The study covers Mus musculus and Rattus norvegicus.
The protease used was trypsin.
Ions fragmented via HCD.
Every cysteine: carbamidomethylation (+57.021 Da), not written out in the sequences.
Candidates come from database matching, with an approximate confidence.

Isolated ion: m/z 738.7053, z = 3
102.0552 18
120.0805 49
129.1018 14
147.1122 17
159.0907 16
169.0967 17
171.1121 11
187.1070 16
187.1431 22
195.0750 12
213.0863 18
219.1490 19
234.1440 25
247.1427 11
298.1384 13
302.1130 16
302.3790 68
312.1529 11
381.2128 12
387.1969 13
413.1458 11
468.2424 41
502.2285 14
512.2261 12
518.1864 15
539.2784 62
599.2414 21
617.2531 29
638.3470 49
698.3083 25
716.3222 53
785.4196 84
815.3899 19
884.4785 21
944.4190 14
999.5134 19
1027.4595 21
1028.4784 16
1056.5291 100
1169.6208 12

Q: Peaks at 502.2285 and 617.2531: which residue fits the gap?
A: The two peaks differ by 115.0246; this matches aspartate (D), residue mass 115.0269.

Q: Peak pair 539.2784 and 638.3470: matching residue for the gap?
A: Delta = 99.0686; match: valine (V) (residue mass 99.0684).

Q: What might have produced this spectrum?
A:
1. VSEWDVVETIGDVFVASFSK (near certain, 99%)

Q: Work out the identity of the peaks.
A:
y1	147.1122
y2	234.1440
y3	381.2128
y4	468.2424
y5	539.2784
y6	638.3470
y7	785.4196
y8	884.4785
y9	999.5134
y10	1056.5291
y11	1169.6208
b2	187.1070
b4	502.2285
b5	617.2531
b6	716.3222
b7	815.3899
b8	944.4190
y1-H2O	129.1018
b2-H2O	169.0967
b3-H2O	298.1384
b5-H2O	599.2414
b6-H2O	698.3083
b9-H2O	1027.4595
IG internal	171.1121
VF-CO internal	219.1490
VF internal	247.1427
WD internal	302.1130
SEWD internal	518.1864
immonium E	102.0552
immonium F	120.0805
immonium W	159.0907
b9-H2O isotope	1028.4784

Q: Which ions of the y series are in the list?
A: y1, y2, y3, y4, y5, y6, y7, y8, y9, y10 and y11.